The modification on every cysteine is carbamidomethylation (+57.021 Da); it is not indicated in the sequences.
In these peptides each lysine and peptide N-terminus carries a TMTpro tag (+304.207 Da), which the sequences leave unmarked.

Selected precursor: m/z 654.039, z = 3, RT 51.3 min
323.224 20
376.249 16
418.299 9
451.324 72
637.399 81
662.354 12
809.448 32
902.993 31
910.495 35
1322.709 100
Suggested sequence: IRMTSGVTGDWK selected as M+1 [very likely, 90%]
PTMs: only the fixed ones
Intensity explained: 80%
Source protein: NADH-ubiquinone oxidoreductase 75 kDa subunit, mitochondrial (NDUFS1, P28331)
Position in protein: 500-511
Organism: Homo sapiens
Measured neutral mass: 1959.095 Da (M+1 peak)
Peak labels:
b1 418.299
y1 451.324
y2 637.399
y4 809.448
y5 910.495
b10 1322.709

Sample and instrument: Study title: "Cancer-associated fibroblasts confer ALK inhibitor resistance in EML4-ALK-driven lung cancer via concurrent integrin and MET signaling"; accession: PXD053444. This one is from Homo sapiens. Sample conditions: run type: fraction series; extract: whole proteome (no phospho-enrichment); tmt channels: vehicle (DMSO) or ALK inhibitor (AL1), monoculture or coculture with fibroblasts, 4 replicates each; fraction: 24. The protein sample was treated with trypsin for digestion. Acquisition instrument: Q Exactive.